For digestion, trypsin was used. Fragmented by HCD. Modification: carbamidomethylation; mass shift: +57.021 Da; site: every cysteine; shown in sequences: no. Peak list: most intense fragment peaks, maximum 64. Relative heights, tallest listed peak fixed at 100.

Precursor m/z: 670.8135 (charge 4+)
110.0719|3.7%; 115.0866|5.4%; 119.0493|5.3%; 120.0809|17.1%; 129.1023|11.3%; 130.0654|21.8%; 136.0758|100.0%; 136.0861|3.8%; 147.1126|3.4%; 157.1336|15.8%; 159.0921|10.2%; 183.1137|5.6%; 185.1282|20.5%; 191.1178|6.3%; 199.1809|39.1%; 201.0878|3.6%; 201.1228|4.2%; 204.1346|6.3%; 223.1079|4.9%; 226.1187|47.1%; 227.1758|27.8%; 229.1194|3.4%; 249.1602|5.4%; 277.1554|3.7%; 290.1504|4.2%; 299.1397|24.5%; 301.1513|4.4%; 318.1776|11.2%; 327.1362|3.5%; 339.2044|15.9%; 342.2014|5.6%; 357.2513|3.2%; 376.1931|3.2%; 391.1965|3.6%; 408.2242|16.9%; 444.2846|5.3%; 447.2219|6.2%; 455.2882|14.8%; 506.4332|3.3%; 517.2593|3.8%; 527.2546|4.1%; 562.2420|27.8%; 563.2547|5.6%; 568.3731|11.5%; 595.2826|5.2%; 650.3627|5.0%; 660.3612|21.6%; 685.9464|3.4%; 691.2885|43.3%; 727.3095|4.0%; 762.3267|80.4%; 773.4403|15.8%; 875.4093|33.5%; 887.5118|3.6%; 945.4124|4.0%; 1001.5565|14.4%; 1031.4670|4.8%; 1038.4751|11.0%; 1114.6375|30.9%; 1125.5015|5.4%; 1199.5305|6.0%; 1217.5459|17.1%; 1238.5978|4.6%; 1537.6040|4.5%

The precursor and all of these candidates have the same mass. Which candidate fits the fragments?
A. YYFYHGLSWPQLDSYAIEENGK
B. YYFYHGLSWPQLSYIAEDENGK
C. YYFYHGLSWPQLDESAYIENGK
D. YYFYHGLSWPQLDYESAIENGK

The answer is B, YYFYHGLSWPQLSYIAEDENGK.

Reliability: 0.99
Assigned peaks: 110.0719 (immonium H); 120.0809 (immonium F); 129.1023 (y1-H2O+); 136.0758 (immonium Y); 147.1126 (y1+); 157.1336 (internal-IA-CO); 159.0921 (immonium W); 183.1137 (internal-LS-H2O); 185.1282 (internal-IA); 201.0878 (internal-AE); 201.1228 (internal-LS); 204.1346 (y2+); 226.1187 (internal-PQ); 249.1602 (internal-YI-CO); 277.1554 (internal-YI); 299.1397 (a2+); 301.1513 (y3-NH3+); 318.1776 (y3+); 327.1362 (b2+); 339.2044 (internal-PQL); 447.2219 (y4+); 562.2420 (y5+); 563.2547 (y10++); 691.2885 (y6+); 762.3267 (y7+); 875.4093 (y8+); 1031.4670 (b8+); 1038.4751 (y9+); 1125.5015 (y10+); 1199.5305 (b9-H2O+); 1217.5459 (b9+); 1238.5978 (y11+)